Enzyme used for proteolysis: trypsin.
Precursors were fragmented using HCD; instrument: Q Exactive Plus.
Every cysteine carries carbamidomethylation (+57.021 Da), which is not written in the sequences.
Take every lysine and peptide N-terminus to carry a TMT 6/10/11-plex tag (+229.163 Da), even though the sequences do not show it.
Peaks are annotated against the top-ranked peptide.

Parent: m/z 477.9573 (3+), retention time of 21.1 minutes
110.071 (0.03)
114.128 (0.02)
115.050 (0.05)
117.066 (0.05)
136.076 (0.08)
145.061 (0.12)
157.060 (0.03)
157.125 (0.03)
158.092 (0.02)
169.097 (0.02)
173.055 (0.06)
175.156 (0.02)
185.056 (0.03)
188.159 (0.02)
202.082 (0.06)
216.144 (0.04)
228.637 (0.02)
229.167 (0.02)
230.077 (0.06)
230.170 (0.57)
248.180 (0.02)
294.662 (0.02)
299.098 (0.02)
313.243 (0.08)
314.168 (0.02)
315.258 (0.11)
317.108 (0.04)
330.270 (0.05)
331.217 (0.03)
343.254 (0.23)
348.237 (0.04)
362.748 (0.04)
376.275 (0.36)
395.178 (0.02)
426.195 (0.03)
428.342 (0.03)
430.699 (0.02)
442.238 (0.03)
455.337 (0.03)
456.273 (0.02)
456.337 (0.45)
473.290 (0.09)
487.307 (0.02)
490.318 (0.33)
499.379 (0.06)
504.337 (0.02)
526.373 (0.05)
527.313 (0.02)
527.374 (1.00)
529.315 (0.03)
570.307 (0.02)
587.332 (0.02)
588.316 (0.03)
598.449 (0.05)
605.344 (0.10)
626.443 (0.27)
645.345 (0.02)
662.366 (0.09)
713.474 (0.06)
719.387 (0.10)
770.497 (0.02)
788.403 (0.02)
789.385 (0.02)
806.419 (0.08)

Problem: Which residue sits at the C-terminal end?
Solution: Residue: lysine (K).

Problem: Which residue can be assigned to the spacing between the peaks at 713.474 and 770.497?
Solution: It works out to 57.023, which fits glycine (G) (residue mass 57.021).

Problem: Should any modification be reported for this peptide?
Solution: No modifications to list.

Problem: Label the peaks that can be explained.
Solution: y1 +K (376.275), y2 +N (490.318), y3 +D (605.344), y4 +G (662.366), y5 +G (719.387), y6 +S (806.419), b1 +I (343.254), b2 +L (456.337), b3 +A (527.374), b4 +V (626.443), b5 +S (713.474), b6 +G (770.497), y2-NH3 (473.290), y3-H2O (587.332), y3-NH3 (588.316), y3-NH3 2+ (294.662), y4-NH3 (645.345), y6-H2O (788.403), y6-NH3 (789.385), a1 (315.258), a2 (428.342), a3 (499.379), a4 (598.449), internal GG (115.050), internal SG-CO (117.066), internal SG (145.061), internal GD (173.055), internal SGG (202.082), internal DN (230.077), internal SGGD (317.108), cleaved tag (230.170)

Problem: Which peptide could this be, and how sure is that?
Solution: ILAVSGGDNK
Confidence: 99%

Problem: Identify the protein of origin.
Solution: Protein SEC13 homolog (SEC13, A0A8V0ZWR5), residues 291 to 300.